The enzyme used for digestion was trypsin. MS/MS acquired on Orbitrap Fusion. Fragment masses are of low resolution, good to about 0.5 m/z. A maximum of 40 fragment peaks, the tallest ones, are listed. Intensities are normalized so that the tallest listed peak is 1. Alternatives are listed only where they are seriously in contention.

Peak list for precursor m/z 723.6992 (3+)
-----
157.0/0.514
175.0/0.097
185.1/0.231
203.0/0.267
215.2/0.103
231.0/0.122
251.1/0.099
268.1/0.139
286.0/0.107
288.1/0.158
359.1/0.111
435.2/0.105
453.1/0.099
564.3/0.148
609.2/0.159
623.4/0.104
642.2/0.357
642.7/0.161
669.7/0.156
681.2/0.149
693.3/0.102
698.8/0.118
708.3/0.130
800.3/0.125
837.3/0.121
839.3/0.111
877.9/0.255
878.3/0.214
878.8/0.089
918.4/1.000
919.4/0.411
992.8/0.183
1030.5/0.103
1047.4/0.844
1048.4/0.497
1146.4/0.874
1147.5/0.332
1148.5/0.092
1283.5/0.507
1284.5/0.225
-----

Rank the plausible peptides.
{"ALTEGVSDIHVEPQEEFIR": "99%"}

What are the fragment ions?
y7: 918.4
y9: 1146.4
y8: 1047.4
y1-H2O or a2: 157.0
y10: 1283.5
y8 M+1: 1048.4
y7 M+1: 919.4
y10++: 642.2
y9 M+1: 1147.5
y15++: 877.9
b2: 185.1
y10 M+1: 1284.5
y17++: 992.8
y2: 288.1
y4: 564.3
b3-H2O: 268.1
y13++: 800.3
y11++: 698.8
b3: 286.0
y3: 435.2
y8-NH3: 1030.5
y5: 693.3
y1: 175.0

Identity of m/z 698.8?
The peak at m/z 698.8 is the ion y11++, which here means the last 11 residues (IHVEPQEEFIR), charge 2+.

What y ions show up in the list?
y1, y2, y3, y4, y5, y7, y8, y9, y10, y11, y13, y15 and y17.

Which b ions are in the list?
b2 and b3.

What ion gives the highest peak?
The m/z 918.4 peak is y7, meaning the last 7 residues (PQEEFIR), charge 1+.